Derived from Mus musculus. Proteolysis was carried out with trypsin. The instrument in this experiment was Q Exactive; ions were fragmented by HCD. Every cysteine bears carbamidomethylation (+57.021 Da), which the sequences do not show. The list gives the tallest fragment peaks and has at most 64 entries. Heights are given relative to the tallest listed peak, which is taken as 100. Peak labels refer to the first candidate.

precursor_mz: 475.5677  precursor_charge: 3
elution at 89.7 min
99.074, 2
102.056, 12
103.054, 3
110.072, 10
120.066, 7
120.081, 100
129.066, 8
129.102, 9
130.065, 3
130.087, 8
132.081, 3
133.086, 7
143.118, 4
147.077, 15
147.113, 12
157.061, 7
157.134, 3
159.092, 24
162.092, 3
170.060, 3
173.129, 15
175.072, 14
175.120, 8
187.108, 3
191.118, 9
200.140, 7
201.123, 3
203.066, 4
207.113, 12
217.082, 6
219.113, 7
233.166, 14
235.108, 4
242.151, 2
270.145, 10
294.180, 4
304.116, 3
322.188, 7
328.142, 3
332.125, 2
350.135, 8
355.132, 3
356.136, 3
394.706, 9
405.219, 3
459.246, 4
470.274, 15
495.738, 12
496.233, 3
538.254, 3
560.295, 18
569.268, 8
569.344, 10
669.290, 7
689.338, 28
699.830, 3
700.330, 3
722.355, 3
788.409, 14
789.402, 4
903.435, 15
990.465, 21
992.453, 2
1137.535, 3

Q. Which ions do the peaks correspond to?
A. 120.081 = imm F, 689.338 = y5, 990.465 = y8, 560.295 = y4, 173.129 = int(SI-CO), 903.435 = y7, 147.077 = a2, 788.409 = y6, 175.072 = b2, 102.056 = imm E, 207.113 = int(FS-CO), 495.738 = y8++, 110.072 = imm H, 270.145 = b3-H2O, 394.706 = y6++, 569.268 = y9++, 350.135 = int(FSD), 175.120 = y1, 157.061 = b2-H2O, 322.188 = y2, 203.066 = int(SD), 459.246 = y3, 235.108 = int(FS), 1137.535 = y9, 201.123 = int(SI), 332.125 = int(FSD-H2O)

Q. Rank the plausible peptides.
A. SSIFSDVETHFR
Confidence in the match: 0.99
Runners-up: n/a

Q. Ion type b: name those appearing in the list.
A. b2.

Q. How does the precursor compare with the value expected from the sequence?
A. Theoretical m/z = 475.5650, thus error = +5.7 ppm.